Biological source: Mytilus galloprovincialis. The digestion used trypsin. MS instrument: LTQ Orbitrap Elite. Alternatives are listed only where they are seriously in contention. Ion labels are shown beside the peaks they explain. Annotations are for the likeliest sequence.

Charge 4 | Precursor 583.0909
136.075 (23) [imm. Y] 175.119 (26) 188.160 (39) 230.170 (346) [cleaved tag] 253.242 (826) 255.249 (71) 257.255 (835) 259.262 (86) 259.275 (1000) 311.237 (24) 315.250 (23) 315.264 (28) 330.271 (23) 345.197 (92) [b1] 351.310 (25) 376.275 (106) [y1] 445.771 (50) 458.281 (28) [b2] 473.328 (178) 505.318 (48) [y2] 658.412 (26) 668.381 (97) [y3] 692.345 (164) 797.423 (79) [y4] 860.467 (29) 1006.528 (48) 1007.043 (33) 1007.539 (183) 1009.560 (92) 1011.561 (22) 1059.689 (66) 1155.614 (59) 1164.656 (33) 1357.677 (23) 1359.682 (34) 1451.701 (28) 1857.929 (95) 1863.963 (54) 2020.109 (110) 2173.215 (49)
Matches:
- [+229.1629]-DLK[+229.1629]SDSAK[+229.1629]EYEK[+229.1629]	90%
Modified residues: a TMT 6/10/11-plex tag on the N-terminus, a TMT 6/10/11-plex tag on K3, a TMT 6/10/11-plex tag on K8 and a TMT 6/10/11-plex tag on K12
Calculated mass: 2328.3348 Da
Error: -0.1 ppm
Explained intensity: 16%
Bonds covered: 6 of 11
Measured neutral mass: 2328.334 Da